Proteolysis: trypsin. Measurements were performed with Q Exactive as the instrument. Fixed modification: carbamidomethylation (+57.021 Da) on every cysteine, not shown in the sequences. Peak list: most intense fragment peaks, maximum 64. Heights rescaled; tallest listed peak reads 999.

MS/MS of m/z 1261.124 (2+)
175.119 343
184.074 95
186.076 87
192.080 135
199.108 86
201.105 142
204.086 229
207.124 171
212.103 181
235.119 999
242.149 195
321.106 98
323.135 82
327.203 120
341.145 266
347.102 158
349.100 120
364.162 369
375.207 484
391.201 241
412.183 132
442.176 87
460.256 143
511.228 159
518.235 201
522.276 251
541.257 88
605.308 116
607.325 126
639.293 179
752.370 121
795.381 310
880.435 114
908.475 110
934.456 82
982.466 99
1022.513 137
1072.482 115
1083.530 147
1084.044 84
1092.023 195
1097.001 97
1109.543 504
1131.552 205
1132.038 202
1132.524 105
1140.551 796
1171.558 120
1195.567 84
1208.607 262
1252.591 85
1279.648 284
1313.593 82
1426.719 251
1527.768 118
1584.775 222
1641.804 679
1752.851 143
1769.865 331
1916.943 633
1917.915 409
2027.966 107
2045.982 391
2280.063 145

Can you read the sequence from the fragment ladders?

Precursor m/z 1261.124 at 2+ works out to 2520.233 Da neutral mass.

The y ions, taken from the C-terminus, build up from water plus a proton (19.018):
y1 175.119: +156.101 = R
y ion 460.256: +285.137 = a gap that may be E + R, or V + W (this step gives no order)
y ion 607.325: +147.069 = F
y ion 795.381: +188.056 = a gap that may be G + M (this step gives no order)
y ion 908.475: +113.094 = L/I
y ion 1022.513: +114.038 = N
y ion 1109.543: +87.030 = S
y ion 1208.607: +99.064 = V
y ion 1279.648: +71.041 = A
y ion 1426.719: +147.071 = F
y ion 1527.768: +101.049 = T
y ion 1584.775: +57.007 = G
y ion 1641.804: +57.029 = G
y ion 1769.865: +128.061 = Q
y ion 1916.943: +147.078 = F
y ion 2045.982: +129.039 = E
Step from the last y ion to MH+: 475.26 = an unresolved gap

b-ion series, N-terminus onward, starting at 1.007 (a proton):
b2 242.149: +241.142 = a gap that may be L/I + Q (this step gives no order)
b ion 605.308: +363.159 = an unresolved gap
b ion 752.370: +147.062 = F
b ion 880.435: +128.065 = Q

b 242.149 plus y 2045.982 differs from the neutral mass plus two protons by 234.12 = a gap that may be A + Y, or F + S, or H + P (this step gives no order)

What the steps support is {241.142}{234.12}EFQGGTFAVSNL{188.056}F{285.137}R; they leave the rest open. L stands for leucine or isoleucine, which have the same mass.

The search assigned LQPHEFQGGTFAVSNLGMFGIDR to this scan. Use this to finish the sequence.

The gap of 241.142 is LQ, calculated 241.143.
The gap of 234.12 is PH, calculated 234.112.
The gap of 188.056 is GM, calculated 188.062.
The gap of 285.137 is GID, calculated 285.132.
Total: 2520.222 Da calculated, 2520.233 Da from the precursor.

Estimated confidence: secure, 99%
Assigned peaks: y1 175.119, internal PH-CO 207.124, internal PH 235.119, b2 242.149, internal PHE 364.162, y4 460.256, internal PHEF 511.228, b5 605.308, y5 607.325, internal PHEFQ 639.293, b6 752.370, y7 795.381, b7 880.435, y8 908.475, y9 1022.513, y20^2+ 1092.023, y10 1109.543, y21-H2O^2+ 1131.552, y21-NH3^2+ 1132.038, y21^2+ 1140.551, y22-H2O^2+ 1195.567, y11 1208.607, precursor-NH3^2+ 1252.591, y12 1279.648, y13 1426.719, y14 1527.768, y15 1584.775, y16 1641.804, y17-NH3 1752.851, y17 1769.865, y18 1916.943, y19-H2O 2027.966, y19 2045.982, y21 2280.063